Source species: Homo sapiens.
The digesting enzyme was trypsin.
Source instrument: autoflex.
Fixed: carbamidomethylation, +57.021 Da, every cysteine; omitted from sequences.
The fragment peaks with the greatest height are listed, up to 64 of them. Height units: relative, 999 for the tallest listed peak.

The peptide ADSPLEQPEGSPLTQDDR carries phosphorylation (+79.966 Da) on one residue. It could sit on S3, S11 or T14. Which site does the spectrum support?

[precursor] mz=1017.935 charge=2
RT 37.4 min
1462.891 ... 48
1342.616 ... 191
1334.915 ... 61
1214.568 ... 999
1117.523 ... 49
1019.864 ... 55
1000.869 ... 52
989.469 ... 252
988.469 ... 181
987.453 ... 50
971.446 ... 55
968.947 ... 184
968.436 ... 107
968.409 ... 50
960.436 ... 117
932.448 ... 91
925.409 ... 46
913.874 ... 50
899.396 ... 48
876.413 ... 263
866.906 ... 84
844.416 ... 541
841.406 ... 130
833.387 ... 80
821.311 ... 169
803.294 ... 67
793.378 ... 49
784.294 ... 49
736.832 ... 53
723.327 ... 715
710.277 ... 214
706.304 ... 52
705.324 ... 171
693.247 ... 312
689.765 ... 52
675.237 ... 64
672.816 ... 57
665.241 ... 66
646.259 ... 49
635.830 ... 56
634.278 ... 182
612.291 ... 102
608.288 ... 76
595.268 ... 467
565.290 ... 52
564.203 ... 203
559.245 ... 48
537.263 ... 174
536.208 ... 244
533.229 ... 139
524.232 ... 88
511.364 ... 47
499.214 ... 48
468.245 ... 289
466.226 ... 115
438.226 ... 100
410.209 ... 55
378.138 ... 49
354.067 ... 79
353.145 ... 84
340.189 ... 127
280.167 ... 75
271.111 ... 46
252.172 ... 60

Putting the modification on S3 matches b5 at 564.203, b6 at 693.247 and y11 at 1214.568; putting it on S11 does not. The ions b6 at 693.247, y7 at 844.416 and y11 at 1214.568 fit S3 and not T14. Assigned site S3: ADS[Phospho]PLEQPEGSPLTQDDR.

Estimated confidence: almost certain
Ions assigned: y11 at 1214.57 | b7-H3PO4 at 723.33 | y7 at 844.42 | b6-H3PO4 at 595.27 | b6 at 693.25 | int PLEQ at 468.25 | a5 at 536.21 | b5 at 564.20 | y12 at 1342.62 | precursor-H3PO4^2 at 968.95 | y5 at 634.28 | y9 at 988.47 | b7 at 821.31 | y4 at 533.23 | y15^2 at 841.41 | int PLE at 340.19 | b5-H3PO4 at 466.23 | b4-H3PO4 at 353.15 | b3 at 354.07 | b7-H2O at 803.29 | b6-H2O at 675.24 | y9-NH3 at 971.45 | y10 at 1117.52